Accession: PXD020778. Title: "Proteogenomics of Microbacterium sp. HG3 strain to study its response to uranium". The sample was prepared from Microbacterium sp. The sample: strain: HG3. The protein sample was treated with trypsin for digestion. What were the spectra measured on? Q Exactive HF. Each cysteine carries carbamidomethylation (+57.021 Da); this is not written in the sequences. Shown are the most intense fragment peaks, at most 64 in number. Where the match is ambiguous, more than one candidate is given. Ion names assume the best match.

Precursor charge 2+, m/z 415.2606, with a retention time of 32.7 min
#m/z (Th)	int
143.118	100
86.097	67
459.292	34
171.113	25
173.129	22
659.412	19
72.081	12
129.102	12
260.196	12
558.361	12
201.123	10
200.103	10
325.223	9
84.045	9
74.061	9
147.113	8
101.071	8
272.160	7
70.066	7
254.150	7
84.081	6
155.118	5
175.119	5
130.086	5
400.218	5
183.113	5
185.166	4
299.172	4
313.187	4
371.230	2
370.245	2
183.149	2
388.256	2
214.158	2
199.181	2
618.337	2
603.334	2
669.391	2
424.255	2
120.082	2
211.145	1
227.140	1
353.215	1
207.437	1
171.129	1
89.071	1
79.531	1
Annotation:
m/z 72.081: imm. V
m/z 74.061: imm. T
m/z 84.045: imm. Q-NH3
m/z 84.081: imm. K-NH3
m/z 86.097: imm. L/I
m/z 101.071: imm. Q
m/z 129.102: y1-H2O
m/z 130.086: y1-NH3
m/z 143.118: a2
m/z 147.113: y1
m/z 171.113: b2
m/z 173.129: int. TV-CO
m/z 183.113: int. TV-H2O
m/z 200.103: int. AQ
m/z 201.123: int. TV
m/z 254.150: b3-H2O
m/z 260.196: y2
m/z 272.160: b3
m/z 299.172: int. VAQ
m/z 313.187: int. AQL
m/z 353.215: b4-H2O
m/z 370.245: y3-H2O
m/z 371.230: b4
m/z 388.256: y3
m/z 400.218: int. TVAQ
m/z 424.255: b5-H2O
m/z 459.292: y4
m/z 558.361: y5
m/z 659.412: y6
Possible identities:
- GLTVAQLK (very high, 99%)
Calculated mass: 828.5069 Da | Mass error: -0.3 ppm | Intensity explained: 89% | Backbone bonds with an ion: 6 of 7 | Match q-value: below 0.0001 | Observed mass: 828.507 Da | Order not shown by the fragments: G1-L2